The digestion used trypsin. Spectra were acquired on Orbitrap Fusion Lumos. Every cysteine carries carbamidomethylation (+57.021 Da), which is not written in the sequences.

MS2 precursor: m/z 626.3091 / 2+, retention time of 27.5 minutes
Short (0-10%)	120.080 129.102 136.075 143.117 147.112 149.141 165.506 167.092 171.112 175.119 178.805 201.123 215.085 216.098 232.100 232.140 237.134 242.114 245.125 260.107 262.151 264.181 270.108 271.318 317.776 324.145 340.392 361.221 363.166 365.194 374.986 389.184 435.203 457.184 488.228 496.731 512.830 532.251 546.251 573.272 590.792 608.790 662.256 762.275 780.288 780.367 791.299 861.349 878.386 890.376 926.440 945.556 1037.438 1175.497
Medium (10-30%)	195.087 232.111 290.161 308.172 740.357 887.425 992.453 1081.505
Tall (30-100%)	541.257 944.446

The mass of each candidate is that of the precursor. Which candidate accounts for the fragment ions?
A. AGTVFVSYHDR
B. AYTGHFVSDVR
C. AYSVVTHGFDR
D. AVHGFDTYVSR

The answer is D. In terms of matched b and y ions, the counts are 2 for A, 2 for B, 2 for C and 12 for D.

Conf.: 0.99
Fragment ions:
120.08  immonium F
136.08  immonium Y
143.12  a2
167.09  internal HG-CO
171.11  b2
175.12  y1
195.09  internal HG
237.13  internal VH
245.13  y2-NH3
262.15  y2
290.16  b3-H2O
308.17  b3
361.22  y3
365.19  b4
457.18  internal HGFD
532.25  y9-H2O++
541.26  y9++
590.79  y10++
740.36  y6
887.43  y7
926.44  y8-H2O
944.45  y8
1081.51  y9